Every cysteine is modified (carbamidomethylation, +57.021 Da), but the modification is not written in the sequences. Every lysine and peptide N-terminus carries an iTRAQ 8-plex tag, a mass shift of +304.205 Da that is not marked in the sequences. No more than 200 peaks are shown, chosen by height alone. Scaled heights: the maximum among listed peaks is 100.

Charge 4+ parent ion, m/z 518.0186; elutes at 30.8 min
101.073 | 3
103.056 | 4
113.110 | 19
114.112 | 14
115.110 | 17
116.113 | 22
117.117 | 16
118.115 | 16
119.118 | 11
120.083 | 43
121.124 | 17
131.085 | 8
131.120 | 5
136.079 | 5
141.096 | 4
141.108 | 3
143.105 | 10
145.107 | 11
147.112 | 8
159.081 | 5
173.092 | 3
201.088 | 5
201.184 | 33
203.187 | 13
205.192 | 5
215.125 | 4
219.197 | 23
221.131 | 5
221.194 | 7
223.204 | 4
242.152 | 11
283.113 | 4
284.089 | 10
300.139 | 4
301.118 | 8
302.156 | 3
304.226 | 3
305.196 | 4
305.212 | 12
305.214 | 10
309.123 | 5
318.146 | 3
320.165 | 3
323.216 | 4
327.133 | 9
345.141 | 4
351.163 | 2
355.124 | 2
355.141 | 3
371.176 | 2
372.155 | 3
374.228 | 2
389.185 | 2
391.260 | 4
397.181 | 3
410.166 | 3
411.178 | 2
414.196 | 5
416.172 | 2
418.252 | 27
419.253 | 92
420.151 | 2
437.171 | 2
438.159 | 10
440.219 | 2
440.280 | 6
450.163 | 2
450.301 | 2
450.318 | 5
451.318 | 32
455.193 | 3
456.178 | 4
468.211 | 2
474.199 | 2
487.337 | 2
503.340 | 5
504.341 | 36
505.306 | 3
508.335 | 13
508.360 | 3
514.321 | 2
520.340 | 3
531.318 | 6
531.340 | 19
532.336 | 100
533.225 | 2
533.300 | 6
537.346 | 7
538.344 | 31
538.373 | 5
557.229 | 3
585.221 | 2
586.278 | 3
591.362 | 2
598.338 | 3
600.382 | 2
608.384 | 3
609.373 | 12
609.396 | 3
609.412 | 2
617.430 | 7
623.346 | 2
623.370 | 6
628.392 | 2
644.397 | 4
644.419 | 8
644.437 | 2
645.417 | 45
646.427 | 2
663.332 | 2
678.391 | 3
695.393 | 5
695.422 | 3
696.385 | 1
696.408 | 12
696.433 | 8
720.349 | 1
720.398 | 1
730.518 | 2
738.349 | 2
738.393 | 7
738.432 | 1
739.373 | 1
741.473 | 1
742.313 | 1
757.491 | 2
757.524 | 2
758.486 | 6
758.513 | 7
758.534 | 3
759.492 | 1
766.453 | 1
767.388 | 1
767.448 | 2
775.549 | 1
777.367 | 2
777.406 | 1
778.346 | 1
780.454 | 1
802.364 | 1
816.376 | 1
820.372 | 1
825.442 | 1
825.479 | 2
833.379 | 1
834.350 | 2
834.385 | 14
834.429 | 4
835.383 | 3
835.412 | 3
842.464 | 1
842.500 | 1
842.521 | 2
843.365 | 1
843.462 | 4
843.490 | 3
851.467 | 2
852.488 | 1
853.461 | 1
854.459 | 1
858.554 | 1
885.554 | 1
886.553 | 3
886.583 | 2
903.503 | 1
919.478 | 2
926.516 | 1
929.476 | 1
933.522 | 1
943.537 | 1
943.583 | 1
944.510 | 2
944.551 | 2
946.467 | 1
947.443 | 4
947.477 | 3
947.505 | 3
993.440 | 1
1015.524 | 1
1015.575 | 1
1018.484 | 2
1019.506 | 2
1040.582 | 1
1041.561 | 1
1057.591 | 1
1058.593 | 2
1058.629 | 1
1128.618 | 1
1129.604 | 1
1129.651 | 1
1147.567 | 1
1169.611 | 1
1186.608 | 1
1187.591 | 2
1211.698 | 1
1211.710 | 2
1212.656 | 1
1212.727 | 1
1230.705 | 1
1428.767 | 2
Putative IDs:
  PMEDGLAEAIDDGK - moderate, 80%
Precursor neutral mass: 2068.045 Da
Fragment annotation: tag reporter (113.11), tag reporter (114.11), tag reporter (115.11), tag reporter (116.11), tag reporter (117.12), tag reporter (118.12), tag reporter (119.12), tag ion (305.21), y1 (451.32), a2 (505.31), y2 (508.34), b2 (533.30), y3 (623.37), y4 (738.39), b4 (777.37), b5-18 (816.38), b5 (834.39), b5 M+1 (835.38), y5 (851.47), a6 (919.48), b6-18 (929.48), b6 (947.48), b8 (1147.57)

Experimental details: Origin (species): Arachis hypogaea. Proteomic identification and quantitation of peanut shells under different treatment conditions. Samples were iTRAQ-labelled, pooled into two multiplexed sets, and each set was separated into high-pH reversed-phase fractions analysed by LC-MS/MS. Conditions of this sample: run type: fraction series; material: shell; extract: high-pH reversed-phase peptide fraction; itraq channels: mixed treatment conditions. The peptides result from digestion with trypsin. Run on TripleTOF 5600.